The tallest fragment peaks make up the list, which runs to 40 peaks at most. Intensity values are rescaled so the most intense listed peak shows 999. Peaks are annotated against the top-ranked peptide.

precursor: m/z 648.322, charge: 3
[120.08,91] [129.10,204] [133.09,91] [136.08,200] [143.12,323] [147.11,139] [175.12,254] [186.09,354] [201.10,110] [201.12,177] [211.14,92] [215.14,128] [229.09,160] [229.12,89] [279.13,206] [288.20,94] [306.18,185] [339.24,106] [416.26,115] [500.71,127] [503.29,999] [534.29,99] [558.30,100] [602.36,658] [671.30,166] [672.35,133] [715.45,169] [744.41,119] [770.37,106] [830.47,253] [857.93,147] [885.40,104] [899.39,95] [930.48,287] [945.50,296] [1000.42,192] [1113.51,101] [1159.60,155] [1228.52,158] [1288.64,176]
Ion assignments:
175.12,y1
288.20,y2
416.26,y3
503.29,y4
602.36,y5
715.45,y6
830.47,y7
945.50,y8
1159.60,y10
1288.64,y11
857.93,y15^2
229.09,b2
899.39,b8
1228.52,b11
671.30,b12^2
201.10,a2
201.12,int(DL-CO)
229.12,int(DL)
First choice: [Carbamyl]-GQPSNKEDVDDLVSQLR (99%)
Elemental formula: C79H131N25O32
Theoretical neutral mass: 1941.9392 Da
Taxon: Homo sapiens
Precursor neutral mass: 1941.944 Da
Residues the ladder does not order: G1-Q2, P3-K6

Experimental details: The sample originates from Homo sapiens. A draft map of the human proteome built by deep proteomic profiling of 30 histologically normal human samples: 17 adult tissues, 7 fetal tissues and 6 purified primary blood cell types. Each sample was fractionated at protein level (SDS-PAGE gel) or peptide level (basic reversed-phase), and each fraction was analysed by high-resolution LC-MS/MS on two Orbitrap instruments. The sample: clinical group: histologically normal; time: adult; material: monocytes; extract: basic reversed-phase peptide fractionation; method: basic reversed-phase fractionation, LTQ Orbitrap Elite; fraction: 20. Enzymatic digestion was performed using trypsin. MS/MS fragmentation: HCD.